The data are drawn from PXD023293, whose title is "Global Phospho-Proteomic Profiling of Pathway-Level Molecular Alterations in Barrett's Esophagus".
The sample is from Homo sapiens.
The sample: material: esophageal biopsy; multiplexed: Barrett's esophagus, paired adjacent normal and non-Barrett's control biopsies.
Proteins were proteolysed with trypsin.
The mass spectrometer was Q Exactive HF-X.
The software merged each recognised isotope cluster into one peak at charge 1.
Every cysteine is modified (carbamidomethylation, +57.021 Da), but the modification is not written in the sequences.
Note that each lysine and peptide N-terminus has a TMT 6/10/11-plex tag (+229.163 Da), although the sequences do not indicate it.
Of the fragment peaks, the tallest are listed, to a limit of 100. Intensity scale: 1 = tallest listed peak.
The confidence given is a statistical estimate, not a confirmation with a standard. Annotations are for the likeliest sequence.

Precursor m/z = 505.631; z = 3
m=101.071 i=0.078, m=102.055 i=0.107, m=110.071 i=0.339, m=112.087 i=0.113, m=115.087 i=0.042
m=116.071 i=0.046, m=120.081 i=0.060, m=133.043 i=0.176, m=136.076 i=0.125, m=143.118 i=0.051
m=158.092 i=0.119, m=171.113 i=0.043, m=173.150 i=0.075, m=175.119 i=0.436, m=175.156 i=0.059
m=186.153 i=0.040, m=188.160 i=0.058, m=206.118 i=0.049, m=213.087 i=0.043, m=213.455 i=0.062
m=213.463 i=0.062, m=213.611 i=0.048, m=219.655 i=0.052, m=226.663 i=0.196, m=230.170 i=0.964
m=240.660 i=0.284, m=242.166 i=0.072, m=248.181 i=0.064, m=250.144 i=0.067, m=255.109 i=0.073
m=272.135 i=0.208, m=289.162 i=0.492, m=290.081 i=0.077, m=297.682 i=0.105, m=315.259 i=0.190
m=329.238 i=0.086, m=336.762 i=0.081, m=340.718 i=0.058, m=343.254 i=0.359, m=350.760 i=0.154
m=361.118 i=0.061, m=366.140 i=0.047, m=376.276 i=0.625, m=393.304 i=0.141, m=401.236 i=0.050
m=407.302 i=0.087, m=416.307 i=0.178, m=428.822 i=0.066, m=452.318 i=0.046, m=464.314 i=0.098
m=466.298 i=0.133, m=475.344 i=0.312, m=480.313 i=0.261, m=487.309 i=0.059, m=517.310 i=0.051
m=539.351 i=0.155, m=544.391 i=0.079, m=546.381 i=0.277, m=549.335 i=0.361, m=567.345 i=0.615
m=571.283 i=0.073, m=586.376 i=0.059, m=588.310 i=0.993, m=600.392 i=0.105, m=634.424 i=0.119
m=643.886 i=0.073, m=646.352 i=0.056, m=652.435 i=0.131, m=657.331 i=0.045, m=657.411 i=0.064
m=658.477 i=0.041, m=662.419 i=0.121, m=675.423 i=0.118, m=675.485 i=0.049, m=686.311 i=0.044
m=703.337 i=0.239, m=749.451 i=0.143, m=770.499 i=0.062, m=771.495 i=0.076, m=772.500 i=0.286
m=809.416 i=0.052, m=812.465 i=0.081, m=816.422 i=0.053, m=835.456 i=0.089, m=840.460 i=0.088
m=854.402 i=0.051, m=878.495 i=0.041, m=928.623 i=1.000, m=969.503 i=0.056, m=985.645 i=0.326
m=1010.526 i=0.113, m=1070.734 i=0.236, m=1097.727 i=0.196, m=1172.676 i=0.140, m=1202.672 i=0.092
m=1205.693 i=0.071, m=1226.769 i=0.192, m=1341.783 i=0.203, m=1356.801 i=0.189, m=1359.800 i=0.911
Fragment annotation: 376.276 (y1) | 475.344 (y2) | 546.381 (y3) | 675.423 (y4) | 835.456 (y5) | 343.254 (b1) | 480.313 (b2) | 240.660 (b2^2) | 567.345 (b3) | 340.718 (b4^2) | 840.460 (b5) | 969.503 (b6) | 657.411 (y4-H2O) | 549.335 (b3-H2O) | 662.419 (b4-H2O) | 315.259 (a1) | 452.318 (a2) | 539.351 (a3) | 812.465 (a5) | 361.118 (internal-CEA) | 102.055 (Imm-E) | 110.071 (Imm-H) | 133.043 (Imm-C(cam)) | 230.170 (tag ion)
Candidates, best first:
- LHSLCEAVK: firm, 99%
PTMs: only the fixed ones
Formula: C61[13C]8H117N15[15N]2O18S
Matched intensity: 35%
Cleavages seen: 8 of 8
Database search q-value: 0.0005
Source protein: Arf-GAP with SH3 domain, ANK repeat and PH domain-containing protein 2 (ASAP2, O43150)
Position in protein: 547-555